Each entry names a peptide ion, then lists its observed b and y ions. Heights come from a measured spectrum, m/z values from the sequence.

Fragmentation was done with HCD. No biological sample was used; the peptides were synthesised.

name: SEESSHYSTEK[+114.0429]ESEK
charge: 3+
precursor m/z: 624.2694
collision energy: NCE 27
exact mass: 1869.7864
m/z (Th)  Abund  label
147.113  10  y1
217.082  290  b2
346.124  30  b3
363.187  30  y3
367.688  20  y5++
482.733  20  y7++
492.230  40  y4
607.780  20  y9++
676.310  50  y10++
719.826  70  y11++
734.368  40  y5
763.342  290  y12++
827.863  1000  y13++
863.411  30  y6
892.384  70  y14++
907.343  20  b8
964.458  40  y7
1051.490  60  y8
1214.554  30  y9

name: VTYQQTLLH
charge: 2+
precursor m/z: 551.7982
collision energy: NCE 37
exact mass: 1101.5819
m/z (Th)  Abund  label
156.077  1000  y1
201.123  230  b2
269.161  300  y2
370.208  20  y6++
382.245  100  y3
483.293  150  y4
611.351  90  y5
739.410  70  y6
902.473  70  y7
1003.521  30  y8

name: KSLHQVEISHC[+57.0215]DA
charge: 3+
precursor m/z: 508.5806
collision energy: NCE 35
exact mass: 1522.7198
m/z (Th)  Abund  label
205.082  259  y2
216.134  52  b2
233.642  483  b4++
297.672  1000  b5++
347.206  276  b6++
365.113  793  y3
411.727  293  b7++
466.277  1000  b4
502.171  724  y4
589.203  948  y5
594.336  396  b5
598.262  396  y10++
654.804  172  y11++
693.404  103  b6
698.320  483  y12++
702.288  672  y6
717.843  69  b12++
822.447  155  b7
831.330  758  y7
930.399  465  y8
935.531  103  b8
1022.563  138  b9
1058.457  121  y9

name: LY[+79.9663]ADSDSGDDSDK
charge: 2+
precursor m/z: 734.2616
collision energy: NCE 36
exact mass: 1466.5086
m/z (Th)  Abund  label
147.113  340  y1
262.140  80  y2
349.172  170  y3
357.121  1000  b2
428.158  140  b3
464.199  250  y4
543.185  100  b4
636.247  100  y6
723.279  410  y7
925.338  400  y9
1040.365  350  y10
1111.402  570  y11
1354.432  110  y12

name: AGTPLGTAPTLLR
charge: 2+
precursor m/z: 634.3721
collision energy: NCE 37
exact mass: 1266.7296
m/z (Th)  Abund  label
129.066  10  b2
175.119  90  y1
230.114  50  b3
288.203  20  y2
401.287  20  y3
440.250  20  b5
502.335  10  y4
519.819  70  y10++
599.388  360  y5
670.425  190  y6
771.472  170  y7
828.494  1000  y8
941.578  370  y9
1038.631  220  y10

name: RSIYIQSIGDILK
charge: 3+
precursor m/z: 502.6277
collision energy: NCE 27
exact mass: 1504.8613
m/z (Th)  Abund  label
147.113  50  y1
260.197  60  y2
317.190  50  b5++
329.710  30  y6++
357.224  140  b3
373.281  40  y3
381.219  30  b6++
424.735  30  b7++
488.308  40  y4
520.288  1000  b4
545.329  440  y5
633.372  520  b5
658.413  180  y6
745.445  650  y7
761.430  130  b6
848.462  90  b7
873.504  140  y8

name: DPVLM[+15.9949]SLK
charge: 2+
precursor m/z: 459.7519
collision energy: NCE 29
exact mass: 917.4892
m/z (Th)  Abund  label
147.113  280  y1
213.087  420  b2
260.197  50  y2
312.155  270  b3
347.229  200  y3
353.712  20  y6++
402.238  760  y7++
425.239  60  b4
494.264  420  y4
607.348  1000  y5
659.307  20  b6
706.417  700  y6
803.470  20  y7

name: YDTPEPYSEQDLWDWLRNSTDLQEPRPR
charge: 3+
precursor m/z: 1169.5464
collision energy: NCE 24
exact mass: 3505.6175
m/z (Th)  Abund  label
448.259  833  y7++
525.326  500  y4
884.466  1000  y14++
1091.561  500  y17++
1451.199  333  y23++

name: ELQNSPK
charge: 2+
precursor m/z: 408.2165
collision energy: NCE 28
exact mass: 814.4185
m/z (Th)  Abund  label
147.113  280  y1
243.134  380  b2
244.166  480  y2
287.153  120  y5++
331.198  360  y3
343.695  100  y6++
445.241  730  y4
485.235  260  b4
572.267  280  b5
573.299  1000  y5
686.383  90  y6

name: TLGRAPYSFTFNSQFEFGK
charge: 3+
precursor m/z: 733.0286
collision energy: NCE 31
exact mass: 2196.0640
m/z (Th)  Abund  label
147.113  180  y1
176.105  30  y3++
204.134  590  y2
215.139  220  b2
351.203  750  y3
380.211  40  b7++
423.727  110  b8++
428.262  120  b4
480.245  380  y4
497.261  100  b9++
499.299  200  b5
547.785  190  b10++
552.261  50  y9++
621.319  30  b11++
627.314  580  y5
721.857  90  b13++
755.372  210  y6
759.415  470  b7
842.404  730  y7
846.447  790  b8
859.420  50  b15++
956.447  1000  y8
963.463  40  y16++
991.973  290  y17++
993.515  600  b9
1094.563  410  b10
1103.516  540  y9
1204.563  280  y10
1241.631  110  b11
1355.674  30  b12

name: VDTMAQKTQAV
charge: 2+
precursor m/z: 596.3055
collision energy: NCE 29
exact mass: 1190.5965
m/z (Th)  Abund  label
118.086  140  y1
189.123  360  y2
316.150  1000  b3
447.191  60  b4
518.228  90  b5
546.325  320  y5
646.286  60  b6
674.383  350  y6
745.420  640  y7
875.429  240  b8
876.461  370  y8
1003.488  210  b9
1074.525  90  b10